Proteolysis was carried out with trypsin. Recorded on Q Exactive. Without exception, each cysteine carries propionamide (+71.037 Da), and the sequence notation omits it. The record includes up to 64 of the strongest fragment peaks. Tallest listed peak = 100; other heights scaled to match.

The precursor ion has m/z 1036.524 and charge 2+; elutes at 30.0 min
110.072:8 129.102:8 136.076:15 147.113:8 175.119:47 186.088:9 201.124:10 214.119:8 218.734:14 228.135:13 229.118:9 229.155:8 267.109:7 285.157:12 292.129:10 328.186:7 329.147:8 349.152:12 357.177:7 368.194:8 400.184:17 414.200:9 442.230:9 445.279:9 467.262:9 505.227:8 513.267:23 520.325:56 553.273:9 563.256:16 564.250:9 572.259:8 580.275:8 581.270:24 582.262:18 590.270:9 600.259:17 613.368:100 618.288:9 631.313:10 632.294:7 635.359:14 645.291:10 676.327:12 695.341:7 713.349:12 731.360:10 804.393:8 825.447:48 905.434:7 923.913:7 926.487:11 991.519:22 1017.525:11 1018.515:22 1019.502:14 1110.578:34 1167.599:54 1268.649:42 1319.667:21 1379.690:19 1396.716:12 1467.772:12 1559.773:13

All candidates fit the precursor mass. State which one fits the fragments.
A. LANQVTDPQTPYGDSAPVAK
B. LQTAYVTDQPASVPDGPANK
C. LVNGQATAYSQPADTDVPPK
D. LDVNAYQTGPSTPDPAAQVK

Answer D: LDVNAYQTGPSTPDPAAQVK. For the b and y ions, the match counts are 2 for A, 1 for B, 1 for C and 17 for D.

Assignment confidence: 99%
Peak labels: y1 +K at 147.11, y4 +AQV at 445.28, y6 +PA at 613.37, y8 +PD at 825.45, y9 +T at 926.49, y11 +PS at 1110.58, y12 +G at 1167.60, y13 +T at 1268.65, y14 +Q at 1396.72, y15 +Y at 1559.77, b2 +LD at 229.12, b3 +V at 328.19, b4 +N at 442.23, b5 +A at 513.27, b6 +Y at 676.33, b7 +Q at 804.39, b8 +T at 905.43, y1-18 at 129.10, y2-17 at 229.16, y14-17 at 1379.69, a2 at 201.12, internal NA at 186.09, internal VN at 214.12, internal QV at 228.14, internal VNA at 285.16, internal YQ at 292.13, internal DVN at 329.15, internal NAY at 349.15, internal PAAQ at 368.19, internal DVNA at 400.18, internal PAAQV at 467.26, internal PDPAAQ at 580.28, immonium Y at 136.08